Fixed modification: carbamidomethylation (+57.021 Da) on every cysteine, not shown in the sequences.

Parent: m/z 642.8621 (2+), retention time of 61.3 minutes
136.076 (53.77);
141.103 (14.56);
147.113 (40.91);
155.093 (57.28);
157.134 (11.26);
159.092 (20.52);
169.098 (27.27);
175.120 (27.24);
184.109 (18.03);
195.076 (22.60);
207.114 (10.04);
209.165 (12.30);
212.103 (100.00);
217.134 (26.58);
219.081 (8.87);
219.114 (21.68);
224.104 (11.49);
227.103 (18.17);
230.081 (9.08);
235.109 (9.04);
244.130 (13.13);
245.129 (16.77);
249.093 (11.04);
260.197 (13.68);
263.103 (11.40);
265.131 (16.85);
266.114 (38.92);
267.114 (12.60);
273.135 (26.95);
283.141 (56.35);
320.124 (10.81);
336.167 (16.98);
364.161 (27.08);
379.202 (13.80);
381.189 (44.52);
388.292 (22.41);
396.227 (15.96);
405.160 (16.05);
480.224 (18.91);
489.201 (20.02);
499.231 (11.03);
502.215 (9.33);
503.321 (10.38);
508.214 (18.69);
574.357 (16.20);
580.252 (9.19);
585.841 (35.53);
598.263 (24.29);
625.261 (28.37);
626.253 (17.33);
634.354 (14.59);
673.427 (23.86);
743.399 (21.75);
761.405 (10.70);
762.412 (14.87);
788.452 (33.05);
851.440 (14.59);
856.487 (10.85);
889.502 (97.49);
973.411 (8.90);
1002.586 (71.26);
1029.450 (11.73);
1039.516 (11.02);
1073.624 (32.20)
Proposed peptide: NPALTDVADKIK
Posterior probability: 99%
Modified residues: none; Formula: C56H97N15O19; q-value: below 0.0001; Observed mass: 1283.710 Da
Peak annotations:
y(1): 147.113
y(2): 260.197
y(3): 388.292
y(4): 503.321
y(5): 574.357
y(6): 673.427
y(7): 788.452
y(8): 889.502
y(9): 1002.586
y(10): 1073.624
y(11)++: 585.841
b(2): 212.103
b(3): 283.141
b(4): 396.227
b(2)-NH3: 195.076
b(3)-H2O: 265.131
b(3)-NH3: 266.114
b(4)-NH3: 379.202
a(2): 184.109
p-NH3++: 634.354
internal PA-CO: 141.103
internal PA: 169.098
internal DK: 244.130

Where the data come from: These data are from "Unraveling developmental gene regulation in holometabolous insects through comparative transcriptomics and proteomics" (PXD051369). Organism(s): Bombyx mori. Recorded for this sample: material: whole animal; time: pupa, day 3 post-pupation; stage: pupa. The proteins had been digested by trypsin. Fragment spectra were generated by HCD and measured on Orbitrap Exploris 480.